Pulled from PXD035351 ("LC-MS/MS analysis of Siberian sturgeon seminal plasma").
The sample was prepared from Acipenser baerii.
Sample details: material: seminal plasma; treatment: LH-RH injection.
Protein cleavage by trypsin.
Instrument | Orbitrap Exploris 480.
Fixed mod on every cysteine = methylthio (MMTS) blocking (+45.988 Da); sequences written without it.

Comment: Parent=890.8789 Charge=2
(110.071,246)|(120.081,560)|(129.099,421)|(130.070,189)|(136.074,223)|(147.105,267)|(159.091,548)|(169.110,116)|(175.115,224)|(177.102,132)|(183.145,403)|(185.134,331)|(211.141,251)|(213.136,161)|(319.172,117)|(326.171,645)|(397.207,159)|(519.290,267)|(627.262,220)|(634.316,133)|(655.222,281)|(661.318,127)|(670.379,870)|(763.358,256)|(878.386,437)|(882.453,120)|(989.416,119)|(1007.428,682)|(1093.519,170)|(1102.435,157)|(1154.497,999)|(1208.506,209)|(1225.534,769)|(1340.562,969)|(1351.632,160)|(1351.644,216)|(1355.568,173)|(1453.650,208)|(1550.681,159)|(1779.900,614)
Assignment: DDPLDAFEDEDSLSGR (99%)
PTMs: none
Mass error: -0.2 ppm
Protein: Prothrombin (EOD39_1097, A0A444UGT7)
Precursor neutral mass: 1779.743 Da
Cleavage: one end was not made by the enzyme
Order not fixed by the main ion series: D1-P3, S12-L13, S14-R16
Interpreted peaks: y10 = 1154.50, y12 = 1340.56, y11 = 1225.53, y9 = 1007.43, DPL internal = 326.17, imm. F = 120.08, y8 = 878.39, y5 = 519.29, y7 = 763.36, b6 = 627.26, y11-NH3 = 1208.51, y13 = 1453.65, PLDA internal = 397.21, y6 = 634.32, y9-H2O = 989.42, y3 = 319.17